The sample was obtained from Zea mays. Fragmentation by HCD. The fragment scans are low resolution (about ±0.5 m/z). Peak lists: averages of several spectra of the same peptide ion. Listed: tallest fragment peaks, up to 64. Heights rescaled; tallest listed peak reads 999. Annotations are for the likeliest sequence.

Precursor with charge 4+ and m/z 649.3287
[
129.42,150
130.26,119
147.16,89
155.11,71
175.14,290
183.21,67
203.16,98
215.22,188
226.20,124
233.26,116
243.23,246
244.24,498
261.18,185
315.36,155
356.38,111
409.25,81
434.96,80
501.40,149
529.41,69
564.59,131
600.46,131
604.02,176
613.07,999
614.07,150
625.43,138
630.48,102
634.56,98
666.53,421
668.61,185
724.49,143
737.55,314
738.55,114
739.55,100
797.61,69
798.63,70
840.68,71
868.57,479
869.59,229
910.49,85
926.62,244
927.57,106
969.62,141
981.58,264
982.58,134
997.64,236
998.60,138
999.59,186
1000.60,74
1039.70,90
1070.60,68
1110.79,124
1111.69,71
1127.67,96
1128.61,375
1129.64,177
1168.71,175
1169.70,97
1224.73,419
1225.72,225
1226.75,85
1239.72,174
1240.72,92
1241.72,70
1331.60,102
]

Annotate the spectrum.
147.16 = y1 +K, 244.24 = y2 +P, 315.36 = y3 +A, 501.40 = y4 +W, 600.46 = y5 +V, 737.55 = y6 +H, 969.62 = y8 +TM, 1070.60 = y9 +T, 1127.67 = y10 +G, 613.07 = y11²⁺ +P, 409.25 = y11³⁺, 798.63 = y14²⁺ +ELE, 203.16 = b2 +MA, 529.41 = b5 +GLR, 999.59 = b9, 1128.61 = b10 +E, 226.20 = y2-H2O, 604.02 = y11-H2O²⁺, 668.61 = y12-H2O²⁺, 981.58 = b9-H2O, 175.14 = a2, 840.68 = a8, 868.57 = y7 or b8, 1224.73 = y11 or b22²⁺, 738.55 = y6+i, 1000.60 = b9+i, 1129.64 = b10+i

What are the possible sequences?
MAGLRPIEMELEPGTTMHVWAPK
Assignment confidence: confident, 99%
Next best: none found